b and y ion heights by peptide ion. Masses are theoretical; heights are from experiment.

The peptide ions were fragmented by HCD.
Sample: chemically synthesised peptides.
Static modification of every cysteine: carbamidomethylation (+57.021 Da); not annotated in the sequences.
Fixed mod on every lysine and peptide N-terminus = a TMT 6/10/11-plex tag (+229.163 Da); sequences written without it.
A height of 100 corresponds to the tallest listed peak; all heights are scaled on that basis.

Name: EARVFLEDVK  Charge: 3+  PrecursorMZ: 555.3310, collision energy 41
293.679,33.0% (b3^2+)
343.213,3.0% (b4^2+)
359.213,22.0% (b1)
376.276,59.0% (y1)
416.748,12.0% (b5^2+)
430.250,13.0% (b2)
473.290,6.0% (b6^2+)
475.344,83.0% (y2)
537.811,15.0% (b7^2+)
586.351,5.0% (b3)
590.371,38.0% (y3)
595.324,100.0% (b8^2+)
617.871,2.0% (y8^2+)
644.859,4.0% (b9^2+)
653.390,22.0% (y9^2+)
685.419,2.0% (b4)
719.414,41.0% (y4)
832.498,22.0% (y5)
945.572,3.0% (b6)
979.566,10.0% (y6)
1074.615,5.0% (b7)
1078.635,6.0% (y7)
1189.641,26.0% (b8)
1288.710,3.0% (b9)

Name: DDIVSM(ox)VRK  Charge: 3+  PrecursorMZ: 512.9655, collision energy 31
376.276,33.3% (y1)
460.224,100.0% (b2)
539.336,33.3% (y7^2+)
573.308,66.7% (b3)
672.377,66.7% (b4)

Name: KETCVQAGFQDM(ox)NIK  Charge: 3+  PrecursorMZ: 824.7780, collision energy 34
294.218,2.0% (b1^2+)
358.739,8.0% (b2^2+)
376.276,60.0% (y1)
409.263,5.0% (b3^2+)
489.278,39.0% (b4^2+)
489.360,22.0% (y2)
497.265,2.0% (y6^2+)
538.812,37.0% (b5^2+)
587.428,5.0% (b1)
599.310,1.0% (y8^2+)
602.842,100.0% (b6^2+)
638.360,53.0% (b7^2+)
666.871,71.0% (b8^2+)
716.471,5.0% (b2)
740.405,26.0% (b9^2+)
750.438,11.0% (y4)
804.434,17.0% (b10^2+)
817.518,4.0% (b3)
861.948,23.0% (b11^2+)
865.465,11.0% (y5)
935.466,2.0% (b12^2+)
977.549,6.0% (b4)
992.487,2.0% (b13^2+)
993.524,5.0% (y6)
1076.617,12.0% (b5)
1140.592,2.0% (y7)
1197.614,3.0% (y8)
1204.676,15.0% (b6)
1268.651,2.0% (y9)
1275.713,5.0% (b7)
1332.735,5.0% (b8)
1479.803,1.0% (b9)

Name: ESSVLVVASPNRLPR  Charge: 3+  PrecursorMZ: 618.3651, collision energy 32
175.119,55.0% (y1)
271.182,8.0% (y4^2+)
272.172,31.0% (y2)
359.213,28.0% (b1)
376.730,21.0% (y6^2+)
385.256,19.0% (y3)
420.246,15.0% (y7^2+)
446.245,8.0% (b2)
455.764,11.0% (y8^2+)
505.299,19.0% (y9^2+)
533.277,16.0% (b3)
554.833,10.0% (y10^2+)
611.375,8.0% (y11^2+)
632.345,91.0% (b4)
704.425,12.0% (y13^2+)
734.920,25.0% (b12^2+)
745.429,100.0% (b5)
747.941,30.0% (y14^2+)
752.453,12.0% (y6)
791.462,17.0% (b13^2+)
839.485,14.0% (y7)
839.988,23.0% (b14^2+)
844.498,70.0% (b6)
910.522,14.0% (y8)
943.566,11.0% (b7)
1009.590,5.0% (y9)
1014.603,6.0% (b8)

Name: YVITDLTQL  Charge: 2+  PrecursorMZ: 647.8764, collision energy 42
132.102,7.0% (y1)
260.160,4.0% (y2)
393.234,40.0% (b1)
492.302,69.0% (b2)
605.386,35.0% (b3)
706.434,12.0% (b4)
803.451,6.0% (y7)
821.461,100.0% (b5)
934.545,8.0% (b6)
1035.592,1.0% (b7)

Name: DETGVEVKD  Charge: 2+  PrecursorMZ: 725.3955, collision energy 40
345.197,100.0% (b1)
474.240,61.0% (b2)
491.303,56.0% (y2)
575.287,34.0% (b3)
590.371,42.0% (y3)
632.309,59.0% (b4)
658.877,29.0% (b8^2+)
719.414,35.0% (y4)
731.377,55.0% (b5)
818.482,9.0% (y5)
860.420,92.0% (b6)
875.504,22.0% (y6)
959.488,33.0% (b7)
976.551,26.0% (y7)
1105.594,16.0% (y8)

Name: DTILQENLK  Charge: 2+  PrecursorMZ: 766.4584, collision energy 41
345.197,69.0% (b1)
376.276,48.0% (y1)
446.245,100.0% (b2)
489.360,19.0% (y2)
559.329,73.0% (b3)
603.403,22.0% (y3)
672.413,44.0% (b4)
732.445,17.0% (y4)
800.472,25.0% (b5)
860.504,13.0% (y5)
929.514,16.0% (b6)
973.588,14.0% (y6)
1043.557,11.0% (b7)
1086.672,2.0% (y7)
1156.641,2.0% (b8)
1187.720,3.0% (y8)

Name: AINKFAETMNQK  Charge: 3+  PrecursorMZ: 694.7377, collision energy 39
301.207,100.0% (b1)
376.276,82.0% (y1)
414.291,47.0% (b2)
443.300,39.0% (b4^2+)
504.334,35.0% (y2)
516.834,46.0% (b5^2+)
528.334,28.0% (b3)
552.352,40.0% (b6^2+)
616.874,64.0% (b7^2+)
618.377,51.0% (y3)
667.398,39.0% (b8^2+)
732.918,11.0% (b9^2+)
749.418,32.0% (y4)
777.939,8.0% (y9^2+)
789.939,18.0% (b10^2+)
834.961,16.0% (y10^2+)
850.465,30.0% (y5)
853.969,8.0% (b11^2+)
891.503,11.0% (y11^2+)
979.508,18.0% (y6)
1032.661,5.0% (b5)
1050.545,21.0% (y7)
1103.698,4.0% (b6)
1197.614,16.0% (y8)
1232.740,12.0% (b7)
1333.788,3.0% (b8)

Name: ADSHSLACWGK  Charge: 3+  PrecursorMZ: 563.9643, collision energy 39
301.207,2.0% (b1)
320.666,58.0% (b4^2+)
364.182,100.0% (b5^2+)
376.276,18.0% (y1)
416.234,28.0% (b2)
420.724,16.0% (b6^2+)
433.297,72.0% (y2)
456.243,20.0% (b7^2+)
503.266,30.0% (b3)
536.258,2.0% (b8^2+)
619.377,41.0% (y3)
640.325,10.0% (b4)
727.357,8.0% (b5)
779.407,24.0% (y4)
840.441,2.0% (b6)
850.444,18.0% (y5)
911.478,3.0% (b7)
963.528,3.0% (y6)
1050.560,1.0% (y7)

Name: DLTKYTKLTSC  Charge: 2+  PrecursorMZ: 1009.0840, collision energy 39
179.048,10.0% (y1)
266.081,7.0% (y2)
345.197,100.0% (b1)
367.128,2.0% (y3)
458.281,32.0% (b2)
540.329,3.0% (b5^2+)
559.329,25.0% (b3)
590.853,3.0% (b6^2+)
729.923,3.0% (y8^2+)
769.482,24.0% (b7^2+)
780.447,3.0% (y9^2+)
826.023,9.0% (b8^2+)
836.989,12.0% (y10^2+)
837.470,15.0% (y5)
876.547,6.0% (b9^2+)
916.587,25.0% (b4)
920.063,3.0% (b10^2+)
938.518,8.0% (y6)
1079.650,15.0% (b5)
1101.581,8.0% (y7)
1180.698,9.0% (b6)
1458.839,3.0% (y8)

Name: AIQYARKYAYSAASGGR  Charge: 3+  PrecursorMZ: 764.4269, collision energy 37
175.119,100.0% (y1)
232.140,7.7% (y2)
289.162,12.3% (y3)
301.207,72.3% (b1)
376.194,13.8% (y4)
414.291,32.3% (b2)
447.231,13.8% (y5)
466.779,18.5% (b6^2+)
518.268,12.3% (y6)
542.350,29.2% (b3)
605.300,18.5% (y7)
680.365,13.8% (y11^2+)
705.413,18.5% (b4)
726.940,9.2% (b8^2+)
758.415,78.5% (y12^2+)
762.459,12.3% (b9^2+)
768.363,16.9% (y8)
776.450,10.8% (b5)
793.934,10.8% (y13^2+)
839.401,18.5% (y9)
843.990,9.2% (b10^2+)
887.506,18.5% (b11^2+)
923.025,12.3% (b12^2+)
932.552,9.2% (b6)
939.495,13.8% (y15^2+)
958.543,7.7% (b13^2+)
996.037,24.6% (y16^2+)
1002.059,9.2% (b14^2+)
1002.464,18.5% (y10)
1059.081,86.1% (b16^2+)

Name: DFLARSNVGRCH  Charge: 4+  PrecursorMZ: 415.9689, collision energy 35
156.077,56.8% (y1)
265.119,3.2% (y4^2+)
314.653,3.2% (y5^2+)
316.107,7.4% (y2)
345.197,100.0% (b1)
352.842,1.1% (y9^3+)
390.537,2.1% (y10^3+)
415.190,5.3% (y7^2+)
416.748,8.4% (b5^2+)
439.560,3.2% (y11^3+)
449.256,23.2% (b10^3+)
492.266,60.0% (b2)
502.600,6.3% (b11^3+)
517.285,73.7% (b7^2+)
528.759,31.6% (y9^2+)
529.230,31.6% (y4)
566.819,3.2% (b8^2+)
585.301,15.8% (y10^2+)
595.330,5.3% (b9^2+)
605.350,11.6% (b3)
628.298,3.2% (y5)
658.836,8.4% (y11^2+)
676.387,3.2% (b4)
742.341,1.1% (y6)
829.373,2.1% (y7)

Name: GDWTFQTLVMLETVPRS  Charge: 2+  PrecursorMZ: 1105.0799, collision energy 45
287.192,10.0% (b1)
359.204,13.0% (y3)
402.219,100.0% (b2)
458.272,6.0% (y4)
559.320,12.0% (y5)
588.298,22.0% (b3)
688.362,4.0% (y6)
689.346,30.0% (b4)
801.446,3.0% (y7)
836.414,19.0% (b5)
964.473,12.0% (b6)
1065.520,8.0% (b7)
1178.604,5.0% (b8)